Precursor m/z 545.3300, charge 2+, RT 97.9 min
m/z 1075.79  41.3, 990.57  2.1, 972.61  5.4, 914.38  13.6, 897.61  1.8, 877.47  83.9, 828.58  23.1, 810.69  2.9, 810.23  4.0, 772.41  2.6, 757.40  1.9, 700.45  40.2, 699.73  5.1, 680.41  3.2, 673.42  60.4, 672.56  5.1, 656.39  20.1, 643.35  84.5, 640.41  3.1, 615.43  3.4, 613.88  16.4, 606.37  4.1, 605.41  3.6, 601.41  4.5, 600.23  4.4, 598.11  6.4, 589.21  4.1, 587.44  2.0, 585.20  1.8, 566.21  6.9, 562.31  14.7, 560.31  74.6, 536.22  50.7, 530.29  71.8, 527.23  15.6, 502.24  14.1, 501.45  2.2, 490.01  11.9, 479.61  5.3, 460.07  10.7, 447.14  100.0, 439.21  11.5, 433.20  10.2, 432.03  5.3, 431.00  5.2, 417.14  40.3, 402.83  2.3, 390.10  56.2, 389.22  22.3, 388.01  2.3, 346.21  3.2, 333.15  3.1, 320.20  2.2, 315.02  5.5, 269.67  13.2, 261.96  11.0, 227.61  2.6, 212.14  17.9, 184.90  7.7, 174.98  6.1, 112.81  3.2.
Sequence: VIGFIIGGASR
Match probability: 99%
Modified residues: none; Chemical formula: C50H84N14O13; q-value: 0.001; Protein: BamK: predicted GCN5-related N-acetyltransferase, associated with benzoate catabolic cluster (bamK, K0NCX6)
Ion assignments:
ion	m/z
y1	174.98
y2	261.96
y3-H2O	315.02
y3	333.15
a4	389.22
y4	390.10
b4	417.14
y9^2	439.21
y5	447.14
a5	502.24
b5	530.29
prec-H2O^2	536.22
y6	560.31
a6	615.43
b6	643.35
y7-NH3	656.39
y7	673.42
b7	700.45
b8	757.40
b9	828.58
y9	877.47
b10-H2O	897.61
y10-H2O	972.61
y10	990.57

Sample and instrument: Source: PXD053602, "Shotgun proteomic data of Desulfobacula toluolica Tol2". Sample origin: Desulfobacula toluolica Tol2. Experimental condition: strain: Tol2; material: cells. Digestion: trypsin. Measurements were performed with Bruker Daltonics amaZon series as the instrument. MS2 resolution: low (0.5 m/z tolerance).